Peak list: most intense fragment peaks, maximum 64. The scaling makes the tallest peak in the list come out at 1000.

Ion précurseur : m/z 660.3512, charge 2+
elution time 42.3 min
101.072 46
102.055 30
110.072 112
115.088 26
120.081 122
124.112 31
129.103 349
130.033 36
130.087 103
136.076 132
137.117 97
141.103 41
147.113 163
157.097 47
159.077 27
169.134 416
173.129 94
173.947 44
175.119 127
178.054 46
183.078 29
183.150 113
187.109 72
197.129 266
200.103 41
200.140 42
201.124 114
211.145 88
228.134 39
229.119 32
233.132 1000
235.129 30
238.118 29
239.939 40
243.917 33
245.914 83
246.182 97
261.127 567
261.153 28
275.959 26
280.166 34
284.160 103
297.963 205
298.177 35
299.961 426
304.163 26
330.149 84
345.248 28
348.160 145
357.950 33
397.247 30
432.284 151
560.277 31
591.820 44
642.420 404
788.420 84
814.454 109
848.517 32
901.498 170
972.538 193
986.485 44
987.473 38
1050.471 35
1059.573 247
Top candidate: M[+15.9949]LSASGDPISVVK
Confidence: near certain, 99%
Intensity explained: 62%
Cleavages seen: 8 of 12
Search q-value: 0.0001
Neutral mass: 1318.688 Da
Stretches of unproven order: M1-L2, S5-D7, P8-I9
Fragment annotation: 129.103: y1-H2O, 130.087: y1-NH3, 147.113: y1, 159.077: int SA, 173.129: int LS-CO, 183.150: int PI-CO, 187.109: int SV, 197.129: b2-CH4SO, 201.124: int LS, 211.145: int PI, 233.132: a2, 246.182: y2, 261.127: b2, 280.166: int PIS-H2O, 284.160: b3-CH4SO, 298.177: int PIS, 330.149: b3-H2O, 345.248: y3, 348.160: b3, 397.247: int PISV, 432.284: y4, 642.420: y6, 901.498: y9, 972.538: y10, 1059.573: y11

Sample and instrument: SILAC-labeled Huh7.5 cells, biotin labeling, streptavidin pull-down of mixed light/heavy lysates, SDS-PAGE and in-gel trypsin digestion; nanoAcquity C18 60 min gradient, Q Exactive DDA top15 HCD. Experimental condition: organism: Homo sapiens; hepatitis C virus; strain: Huh7.5; material: cell lysate streptavidin pull-down; extract: biotinylated proteins, streptavidin enrichment, in-gel trypsin digest. The peptides come from proteins digested with trypsin. Fragmentation by HCD; spectra measured on Q Exactive.